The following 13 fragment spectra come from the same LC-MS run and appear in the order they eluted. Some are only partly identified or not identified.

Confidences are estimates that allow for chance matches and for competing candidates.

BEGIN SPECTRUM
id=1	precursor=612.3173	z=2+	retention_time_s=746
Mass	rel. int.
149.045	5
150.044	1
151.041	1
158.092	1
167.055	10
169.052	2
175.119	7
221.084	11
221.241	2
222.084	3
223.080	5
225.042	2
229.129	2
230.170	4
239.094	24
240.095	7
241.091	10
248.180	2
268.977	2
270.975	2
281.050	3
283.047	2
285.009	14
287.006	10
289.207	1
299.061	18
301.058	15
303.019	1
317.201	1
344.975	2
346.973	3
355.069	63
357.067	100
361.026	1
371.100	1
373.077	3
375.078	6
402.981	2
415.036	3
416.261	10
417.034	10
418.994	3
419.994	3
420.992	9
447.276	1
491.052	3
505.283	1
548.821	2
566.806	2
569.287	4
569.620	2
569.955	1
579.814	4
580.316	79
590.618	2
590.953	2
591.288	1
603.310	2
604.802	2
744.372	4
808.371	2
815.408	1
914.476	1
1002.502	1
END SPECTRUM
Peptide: (+229.16)-SASM(+15.99)ADAVAR
Confidence: 40%
Marked peaks:
p-CH4SO^2 580.316
y4 416.261
y1 175.119
b6-CH4SO 744.372
intact tag 230.170
p-H2O^2 603.310
y2-NH3 229.129
b6 808.371
a1 289.207
b1 317.201
b7-CH4SO 815.408
b8-CH4SO 914.476
y1-NH3 158.092
a3 447.276

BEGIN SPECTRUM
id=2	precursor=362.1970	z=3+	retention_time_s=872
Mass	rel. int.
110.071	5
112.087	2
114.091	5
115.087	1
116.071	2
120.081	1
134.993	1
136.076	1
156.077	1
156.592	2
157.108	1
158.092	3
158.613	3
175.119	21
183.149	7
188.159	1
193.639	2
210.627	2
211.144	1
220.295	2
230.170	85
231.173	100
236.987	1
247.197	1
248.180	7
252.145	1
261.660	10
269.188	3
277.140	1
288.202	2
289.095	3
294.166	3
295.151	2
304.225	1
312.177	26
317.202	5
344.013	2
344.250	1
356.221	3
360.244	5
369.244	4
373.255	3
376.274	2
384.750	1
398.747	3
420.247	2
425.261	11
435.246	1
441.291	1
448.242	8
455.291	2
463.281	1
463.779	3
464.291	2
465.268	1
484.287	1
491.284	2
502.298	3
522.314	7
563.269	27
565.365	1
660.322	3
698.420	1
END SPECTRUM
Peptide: (+229.16)-SMDPIHR
Confidence: 99%
Formula: C43[13C]4H78N13[15N]O13S
Marked peaks:
intact tag 230.170
b3 563.269
y2 312.177
y1 175.119
y3 425.261
y4^2 261.660
b2 448.242
y4 522.314
imm H 110.071
b1 317.202
y1-NH3 158.092
y2-H2O 294.166
b4 660.322
imm R-NH3 112.087
y2-NH3 295.151
a2 420.247
y2^2 156.592
y1-H2O 157.108

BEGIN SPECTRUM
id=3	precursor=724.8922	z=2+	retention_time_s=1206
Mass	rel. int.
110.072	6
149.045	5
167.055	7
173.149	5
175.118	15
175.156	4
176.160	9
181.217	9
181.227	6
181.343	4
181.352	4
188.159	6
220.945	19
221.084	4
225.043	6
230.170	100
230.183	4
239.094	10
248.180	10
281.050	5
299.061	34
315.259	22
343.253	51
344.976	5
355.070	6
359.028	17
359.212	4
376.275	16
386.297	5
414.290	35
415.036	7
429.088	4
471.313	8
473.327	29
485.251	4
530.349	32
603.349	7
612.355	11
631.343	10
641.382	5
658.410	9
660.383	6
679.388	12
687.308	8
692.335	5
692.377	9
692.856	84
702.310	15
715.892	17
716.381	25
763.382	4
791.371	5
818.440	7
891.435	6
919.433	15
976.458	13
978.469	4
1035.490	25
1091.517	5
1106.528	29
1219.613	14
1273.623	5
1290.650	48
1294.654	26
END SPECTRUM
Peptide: (+229.16)-LAGC(+57.02)C(+57.02)QGPK(+229.16)
Confidence: 99%
Formula: C55[13C]8H107N15[15N]2O17S2
Marked peaks:
intact tag 230.170
b1 343.253
b2 414.290
y3 530.349
y2 473.327
y8 1106.528
p-NH3^2 716.381
y7 1035.490
a1 315.259
p-H2O^2 715.892
y1 376.275
b6 919.433
b7 976.458
b4 631.343
y4 658.410
b3 471.313
y5 818.440
a4 603.349
a6 891.435
a2 386.297
b5 791.371
y4-NH3 641.382
a5 763.382
y6 978.469

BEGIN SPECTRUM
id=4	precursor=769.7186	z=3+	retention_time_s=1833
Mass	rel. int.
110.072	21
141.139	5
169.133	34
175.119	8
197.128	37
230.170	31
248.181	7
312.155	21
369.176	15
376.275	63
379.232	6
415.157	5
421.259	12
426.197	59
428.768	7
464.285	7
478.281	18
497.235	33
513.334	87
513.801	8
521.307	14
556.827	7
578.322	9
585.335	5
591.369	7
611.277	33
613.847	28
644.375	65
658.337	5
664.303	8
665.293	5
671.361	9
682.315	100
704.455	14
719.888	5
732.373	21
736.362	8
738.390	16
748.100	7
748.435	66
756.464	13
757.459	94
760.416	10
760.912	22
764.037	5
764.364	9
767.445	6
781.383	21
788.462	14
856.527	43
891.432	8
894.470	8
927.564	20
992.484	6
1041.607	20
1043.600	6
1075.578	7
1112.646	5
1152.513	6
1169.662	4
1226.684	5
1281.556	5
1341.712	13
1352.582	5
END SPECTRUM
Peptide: (+229.16)-VVYLHNAEC(+57.02)TGC(+57.02)SEAVLR
Confidence: 90%
Formula: C95[13C]4H160N27[15N]O31S2
Marked peaks:
intact tag 230.170
imm H 110.072
b6^2 478.281
b4 704.455
b5^2 421.259
b8^2 578.322
b7^2 513.801
y1 175.119
y8 891.432
b3 591.369
y9 992.484
y10 1152.513
y12 1352.582
y11 1281.556
p-NH3^3 764.037
b9^2 658.337

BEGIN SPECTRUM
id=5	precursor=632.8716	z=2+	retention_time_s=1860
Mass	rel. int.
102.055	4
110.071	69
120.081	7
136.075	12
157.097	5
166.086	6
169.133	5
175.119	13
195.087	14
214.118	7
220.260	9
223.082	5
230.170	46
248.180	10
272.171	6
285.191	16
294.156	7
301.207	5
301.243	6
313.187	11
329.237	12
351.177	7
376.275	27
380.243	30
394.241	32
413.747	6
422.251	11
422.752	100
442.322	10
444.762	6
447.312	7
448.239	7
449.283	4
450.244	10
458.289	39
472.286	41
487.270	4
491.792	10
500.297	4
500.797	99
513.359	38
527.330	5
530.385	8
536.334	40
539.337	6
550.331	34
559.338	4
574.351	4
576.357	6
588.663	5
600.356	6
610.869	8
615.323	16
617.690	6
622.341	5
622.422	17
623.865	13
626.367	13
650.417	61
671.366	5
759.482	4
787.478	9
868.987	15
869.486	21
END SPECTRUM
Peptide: (+229.16)-VLAHHGVGVF
Confidence: 99%
Formula: C57[13C]4H94N15[15N]O13
Marked peaks:
b6^2 422.752
b8^2 500.797
imm H 110.071
b4 650.417
intact tag 230.170
b7^2 472.286
b3 513.359
b9^2 550.331
b5^2 394.241
a4 622.422
y6 615.323
int HG 195.087
p-H2O^2 623.865
b1 329.237
int GVGV 313.187
b2 442.322
b8-H2O^2 491.792
b5 787.478
int HGVG 351.177
int GVG 214.118
imm F 120.081
int HGV 294.156
a1 301.243
b6-H2O^2 413.747
y1 166.086
int GV 157.097
a5 759.482

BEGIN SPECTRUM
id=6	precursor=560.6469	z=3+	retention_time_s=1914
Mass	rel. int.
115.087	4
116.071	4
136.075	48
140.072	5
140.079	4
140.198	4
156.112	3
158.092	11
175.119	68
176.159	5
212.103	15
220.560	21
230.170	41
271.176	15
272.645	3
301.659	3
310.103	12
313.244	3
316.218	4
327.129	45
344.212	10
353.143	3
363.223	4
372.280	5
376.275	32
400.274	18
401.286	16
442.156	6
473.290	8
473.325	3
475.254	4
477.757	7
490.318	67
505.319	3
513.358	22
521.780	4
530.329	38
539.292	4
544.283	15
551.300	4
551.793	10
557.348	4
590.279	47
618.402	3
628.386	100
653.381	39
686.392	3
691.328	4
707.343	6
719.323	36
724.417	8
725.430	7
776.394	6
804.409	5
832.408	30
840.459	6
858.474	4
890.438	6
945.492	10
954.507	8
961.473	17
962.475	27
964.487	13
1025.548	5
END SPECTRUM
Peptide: (+229.16)-GIIDPNDAYNK(+229.16) as its M+2 isotope
Confidence: 99%
Formula: C69[13C]8H122N16[15N]2O23
Marked peaks:
b4 628.386
y2 490.318
imm Y 136.075
int DPN 327.129
intact tag 230.170
y3 653.381
y1 376.275
b3 513.358
b2 400.274
b7 954.507
y2-NH3 473.290
y4 724.417
int DPND 442.156
b8 1025.548
a2 372.280

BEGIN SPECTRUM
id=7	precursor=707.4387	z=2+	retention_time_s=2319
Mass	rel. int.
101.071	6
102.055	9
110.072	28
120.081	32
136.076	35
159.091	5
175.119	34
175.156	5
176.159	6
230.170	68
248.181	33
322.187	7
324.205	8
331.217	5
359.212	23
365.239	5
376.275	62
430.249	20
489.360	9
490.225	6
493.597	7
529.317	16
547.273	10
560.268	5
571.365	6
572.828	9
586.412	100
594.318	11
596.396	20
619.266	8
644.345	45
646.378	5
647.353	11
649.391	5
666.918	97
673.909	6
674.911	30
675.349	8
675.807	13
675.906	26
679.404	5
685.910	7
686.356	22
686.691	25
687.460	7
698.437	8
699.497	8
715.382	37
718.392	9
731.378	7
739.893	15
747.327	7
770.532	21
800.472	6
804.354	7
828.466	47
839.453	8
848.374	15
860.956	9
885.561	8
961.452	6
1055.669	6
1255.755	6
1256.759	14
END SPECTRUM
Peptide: (+229.16)-EAVDAIPLK(+229.16)
Confidence: 99%
Formula: C59[13C]8H114N12[15N]2O18
Marked peaks:
y3 586.412
intact tag 230.170
y1 376.275
b6 828.466
b4 644.345
b5 715.382
b1 359.212
y5 770.532
b2 430.249
b3 529.317
imm E 102.055
y2 489.360
y6 885.561
y4 699.497
p-H2O^2 698.437
y8 1055.669
a6 800.472
a1 331.217

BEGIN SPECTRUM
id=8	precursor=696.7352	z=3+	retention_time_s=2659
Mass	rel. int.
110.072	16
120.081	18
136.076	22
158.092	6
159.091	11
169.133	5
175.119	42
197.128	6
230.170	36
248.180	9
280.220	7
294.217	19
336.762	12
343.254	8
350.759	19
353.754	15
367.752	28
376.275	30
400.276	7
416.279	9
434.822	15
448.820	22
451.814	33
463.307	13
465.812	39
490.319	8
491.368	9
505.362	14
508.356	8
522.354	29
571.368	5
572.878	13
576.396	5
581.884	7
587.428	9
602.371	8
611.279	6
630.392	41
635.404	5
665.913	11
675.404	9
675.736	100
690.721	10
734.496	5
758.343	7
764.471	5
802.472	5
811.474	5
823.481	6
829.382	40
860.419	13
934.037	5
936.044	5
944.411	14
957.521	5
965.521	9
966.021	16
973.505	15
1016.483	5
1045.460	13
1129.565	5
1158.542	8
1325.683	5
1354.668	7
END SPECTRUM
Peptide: (+229.16)-K(+229.16)FPVLTN(+0.98)AFGSYER
Confidence: 90%
Formula: C92[13C]8H152N20[15N]2O26
Marked peaks:
y1 175.119
b7^2 630.392
y7 829.382
b4^2 465.812
intact tag 230.170
b5^2 522.354
b2^2 367.752
imm Y 136.076
b1^2 294.217
imm F 120.081
y8 944.411
b6^2 572.878
y9 1045.460
b8^2 665.913
p-H2O^3 690.721
b1 587.428
b3^2 416.279
y10 1158.542
y12 1354.668
y6 758.343
y1-NH3 158.092
int PV 197.128
y5 611.279
b11-H2O^2 802.472
int PV-CO 169.133
b13^2 957.521
b11^2 811.474
b2 734.496

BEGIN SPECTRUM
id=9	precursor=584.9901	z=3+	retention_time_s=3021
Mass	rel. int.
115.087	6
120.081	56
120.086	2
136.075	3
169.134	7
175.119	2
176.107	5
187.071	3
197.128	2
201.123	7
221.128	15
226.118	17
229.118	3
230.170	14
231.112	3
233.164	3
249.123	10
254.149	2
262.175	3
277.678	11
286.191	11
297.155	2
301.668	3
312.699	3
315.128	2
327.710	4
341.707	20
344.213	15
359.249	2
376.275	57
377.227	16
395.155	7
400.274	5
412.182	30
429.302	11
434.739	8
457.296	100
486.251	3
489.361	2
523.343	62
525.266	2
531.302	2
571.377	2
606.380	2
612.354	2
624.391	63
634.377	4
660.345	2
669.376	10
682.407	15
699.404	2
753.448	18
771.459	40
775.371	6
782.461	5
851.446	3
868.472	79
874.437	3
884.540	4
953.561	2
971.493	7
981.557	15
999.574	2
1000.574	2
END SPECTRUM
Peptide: (+229.16)-GLPN(+0.98)GLPVDEWGIR
Confidence: 85%
Formula: C77[13C]4H126N19[15N]O23
Marked peaks:
intact tag 230.170
b5 669.376
y8 971.493
y6 775.371
b2 400.274
b6 782.461
y7 874.437
y8^2 486.251
y5 660.345
b4 612.354
y1 175.119
y4 531.302

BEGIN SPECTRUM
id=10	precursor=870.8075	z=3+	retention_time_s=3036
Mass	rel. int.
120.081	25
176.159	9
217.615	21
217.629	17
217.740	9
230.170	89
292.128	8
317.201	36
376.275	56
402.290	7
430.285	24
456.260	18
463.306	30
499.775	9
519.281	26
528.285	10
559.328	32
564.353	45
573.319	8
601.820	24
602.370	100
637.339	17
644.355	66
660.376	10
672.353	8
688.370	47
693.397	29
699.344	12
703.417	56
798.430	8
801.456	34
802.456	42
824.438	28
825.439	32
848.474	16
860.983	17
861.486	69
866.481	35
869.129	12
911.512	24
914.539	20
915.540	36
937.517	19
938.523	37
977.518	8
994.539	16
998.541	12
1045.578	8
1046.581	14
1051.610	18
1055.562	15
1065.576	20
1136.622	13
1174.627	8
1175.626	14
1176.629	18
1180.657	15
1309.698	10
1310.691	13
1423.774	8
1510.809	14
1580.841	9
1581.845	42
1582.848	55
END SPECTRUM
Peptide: (+229.16)-QGASAPGLSGFASLAAQYTPEK(+229.16) as its M+1 isotope
Confidence: 99%
Formula: C111[13C]8H187N27[15N]2O36
Marked peaks:
y3 602.370
intact tag 230.170
b5 644.355
y1 376.275
y4 703.417
y5 866.481
imm F 120.081
b8 911.512
y7 1065.576
y5-H2O 848.474
y6 994.539
b10 1055.562
y8 1136.622
b9 998.541
int SGF 292.128
y6-NH3 977.518
b4 573.319
b7 798.430

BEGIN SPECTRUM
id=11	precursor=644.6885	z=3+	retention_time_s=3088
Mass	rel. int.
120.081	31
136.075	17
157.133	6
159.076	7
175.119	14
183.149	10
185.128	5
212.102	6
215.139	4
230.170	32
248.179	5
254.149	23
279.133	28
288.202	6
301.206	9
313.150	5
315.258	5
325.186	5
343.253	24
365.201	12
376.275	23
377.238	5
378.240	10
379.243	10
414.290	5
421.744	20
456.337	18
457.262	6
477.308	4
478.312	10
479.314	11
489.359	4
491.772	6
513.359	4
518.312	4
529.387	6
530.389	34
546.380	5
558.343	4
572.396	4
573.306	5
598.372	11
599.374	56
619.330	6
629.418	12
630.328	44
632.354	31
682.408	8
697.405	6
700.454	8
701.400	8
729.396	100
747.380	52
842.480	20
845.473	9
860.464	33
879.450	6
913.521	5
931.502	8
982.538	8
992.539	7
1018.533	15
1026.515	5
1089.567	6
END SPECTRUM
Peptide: (+229.16)-DEVGVLASALN(+0.98)NMVLR as its M+1 isotope
Confidence: 90%
Formula: C80[13C]4H144N21[15N]O27S
Marked peaks:
b5 729.396
y6 747.380
b4 630.328
y7 860.464
intact tag 230.170
y5 632.354
b6 842.480
y9 1018.533
y1 175.119
a5 701.400
y8 931.502
b8-H2O 982.538
y2 288.202
y10 1089.567
b7 913.521
b3 573.306
y4 518.312

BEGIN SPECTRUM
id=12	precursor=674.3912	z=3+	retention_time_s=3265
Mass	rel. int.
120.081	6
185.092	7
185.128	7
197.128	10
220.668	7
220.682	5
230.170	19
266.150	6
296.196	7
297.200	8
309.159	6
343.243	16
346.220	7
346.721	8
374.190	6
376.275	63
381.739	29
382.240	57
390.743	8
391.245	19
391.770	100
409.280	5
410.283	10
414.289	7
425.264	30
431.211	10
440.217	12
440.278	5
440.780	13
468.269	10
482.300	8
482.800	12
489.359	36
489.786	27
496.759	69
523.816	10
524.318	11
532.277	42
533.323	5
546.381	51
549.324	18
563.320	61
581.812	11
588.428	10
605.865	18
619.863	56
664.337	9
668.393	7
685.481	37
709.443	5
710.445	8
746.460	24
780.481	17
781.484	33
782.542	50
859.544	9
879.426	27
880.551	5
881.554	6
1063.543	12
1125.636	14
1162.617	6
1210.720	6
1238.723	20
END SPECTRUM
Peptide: (+229.16)-M(+15.99)VGMTNLAVLAEGIK(+229.16)
Confidence: 70%
Alternatives: (+229.16)-MVGM(+15.99)TNLAVLAEGIK(+229.16) [25%]
Marked peaks for the first candidate:
y1 376.275
y3 546.381
y2 489.359
b6 879.426
y5 746.460
intact tag 230.170
b8 1063.543
y6 859.544
b4 664.337
b9 1162.617

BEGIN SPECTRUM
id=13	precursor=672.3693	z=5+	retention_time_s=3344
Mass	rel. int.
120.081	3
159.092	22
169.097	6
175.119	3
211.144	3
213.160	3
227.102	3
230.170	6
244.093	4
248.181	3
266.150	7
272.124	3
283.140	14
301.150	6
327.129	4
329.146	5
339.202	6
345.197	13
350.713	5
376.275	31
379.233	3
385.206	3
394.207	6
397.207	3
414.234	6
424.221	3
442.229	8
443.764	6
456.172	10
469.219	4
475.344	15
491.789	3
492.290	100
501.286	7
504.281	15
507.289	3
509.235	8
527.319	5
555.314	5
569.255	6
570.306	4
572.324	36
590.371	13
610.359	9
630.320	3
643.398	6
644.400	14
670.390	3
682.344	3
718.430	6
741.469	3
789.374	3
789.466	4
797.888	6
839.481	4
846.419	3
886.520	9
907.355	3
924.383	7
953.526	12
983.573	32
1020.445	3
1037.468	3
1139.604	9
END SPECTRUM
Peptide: (+229.16)-N(+0.98)GVAVPANWPDNELIGNGVIIPPAQDVK(+229.16) as its M+1 isotope
Confidence: 90%
Formula: C146[13C]8H244N36[15N]2O45
Marked peaks:
y7^2 492.290
b4 572.324
y7 983.573
y1 376.275
imm W 159.092
y2 475.344
int PAN 283.140
b1 345.197
y3 590.371
b8 953.526
int PDNE 456.172
b9 1139.604
y6 886.520
int PPAQD 509.235
b3 501.286
int PPA 266.150
int AVPA 339.202
int PDNEL 569.255
int PA 169.097
y6^2 443.764
y4 718.430
intact tag 230.170
int PPAQ 394.207
y4-H2O^2 350.713
int PDN 327.129
int PANW 469.219
y5 789.466
b7 839.481
int NE 244.093
int IPPA 379.233
int IP 211.144
int PDNELI 682.344
int VI 213.160

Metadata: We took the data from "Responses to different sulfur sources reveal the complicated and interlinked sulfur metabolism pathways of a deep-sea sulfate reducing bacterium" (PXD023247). This one is from Oceanidesulfovibrio marinus. Sample details: run type: fraction series; strain: CS1; material: cells. The digestion used trypsin. Instrument used: Q Exactive Plus. Fragmentation used: HCD.